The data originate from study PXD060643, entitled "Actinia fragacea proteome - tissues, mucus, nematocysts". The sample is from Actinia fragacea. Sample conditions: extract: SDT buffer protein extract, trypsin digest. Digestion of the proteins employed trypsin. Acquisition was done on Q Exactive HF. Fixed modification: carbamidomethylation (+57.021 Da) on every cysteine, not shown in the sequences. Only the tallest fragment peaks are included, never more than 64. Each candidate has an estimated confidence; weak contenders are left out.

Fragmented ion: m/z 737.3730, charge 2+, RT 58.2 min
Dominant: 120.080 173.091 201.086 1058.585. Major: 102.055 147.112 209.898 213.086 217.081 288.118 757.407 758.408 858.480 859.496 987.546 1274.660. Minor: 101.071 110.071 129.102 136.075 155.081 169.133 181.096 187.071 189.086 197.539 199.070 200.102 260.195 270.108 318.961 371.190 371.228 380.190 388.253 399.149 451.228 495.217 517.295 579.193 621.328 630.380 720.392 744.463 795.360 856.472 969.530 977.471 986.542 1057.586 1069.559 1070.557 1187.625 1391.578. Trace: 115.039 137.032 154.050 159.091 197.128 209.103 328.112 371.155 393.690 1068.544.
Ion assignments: 101.07 immonium Q; 102.06 immonium E; 129.10 y1-H2O; 147.11 y1; 173.09 a2; 201.09 b2; 260.20 y2; 270.11 b3-H2O; 288.12 b3; 371.19 int LEQ; 371.23 y3-NH3; 388.25 y3; 399.15 b4-H2O; 517.30 y4; 630.38 y5; 858.48 y7; 986.54 y8; 1057.59 y9
Peptide call: AESEAQDLLEQLK
Chance of being right: 0.99
Elemental formula: C62H104N16O25; Calculated mass: 1472.7359 Da; Precursor error: -3.0 ppm; Protein: Protein diaphanous homolog 2-like isoform X1 (LOC116294643, A0A6P8HZV1)